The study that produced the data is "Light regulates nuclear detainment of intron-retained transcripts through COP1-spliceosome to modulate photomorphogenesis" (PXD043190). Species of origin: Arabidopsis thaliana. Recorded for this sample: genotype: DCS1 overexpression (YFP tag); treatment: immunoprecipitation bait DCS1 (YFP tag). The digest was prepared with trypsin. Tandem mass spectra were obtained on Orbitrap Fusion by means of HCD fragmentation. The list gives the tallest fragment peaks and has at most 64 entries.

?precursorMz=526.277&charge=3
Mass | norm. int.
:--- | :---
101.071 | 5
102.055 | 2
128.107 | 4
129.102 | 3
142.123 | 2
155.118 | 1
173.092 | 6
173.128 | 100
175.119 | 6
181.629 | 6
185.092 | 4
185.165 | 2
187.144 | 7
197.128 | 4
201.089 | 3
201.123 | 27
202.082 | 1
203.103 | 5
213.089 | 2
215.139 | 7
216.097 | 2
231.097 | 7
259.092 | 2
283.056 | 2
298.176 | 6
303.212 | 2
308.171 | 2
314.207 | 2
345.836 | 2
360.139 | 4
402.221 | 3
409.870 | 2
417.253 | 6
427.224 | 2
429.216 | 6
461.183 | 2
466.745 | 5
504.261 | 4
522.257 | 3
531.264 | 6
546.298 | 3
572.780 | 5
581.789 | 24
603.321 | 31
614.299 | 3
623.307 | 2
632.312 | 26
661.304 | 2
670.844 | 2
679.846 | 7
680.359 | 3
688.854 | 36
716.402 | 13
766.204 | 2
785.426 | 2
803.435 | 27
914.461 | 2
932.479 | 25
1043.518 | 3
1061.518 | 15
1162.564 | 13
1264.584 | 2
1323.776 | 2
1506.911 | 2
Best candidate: TVLTTEESIGENKR
Confidence in the match: very strong, 99%
Modified residues: none; Formula: C65H113N19O26; Bond coverage: 12 of 13; Precursor neutral mass: 1575.809 Da
Matched peaks: 175.119: y1, 303.212: y2, 417.253: y3, 546.298: y4, 603.321: y5, 716.402: y6, 803.435: y7, 402.221: y7²⁺, 932.479: y8, 466.745: y8²⁺, 1061.518: y9, 531.264: y9²⁺, 1162.564: y10, 581.789: y10²⁺, 632.312: y11²⁺, 688.854: y12²⁺, 201.123: b2, 314.207: b3, 785.426: y7-H2O, 914.461: y8-H2O, 1043.518: y9-H2O, 522.257: y9-H2O²⁺, 572.780: y10-H2O²⁺, 623.307: y11-H2O²⁺, 679.846: y12-H2O²⁺, 173.128: a2, 185.092: int(TT-H2O), 187.144: int(LT-CO), 197.128: int(LT-H2O), 203.103: int(TT), 213.089: int(TE-H2O), 215.139: int(LT), 231.097: int(TE), 259.092: int(EE), 360.139: int(TEE), 102.055: E immonium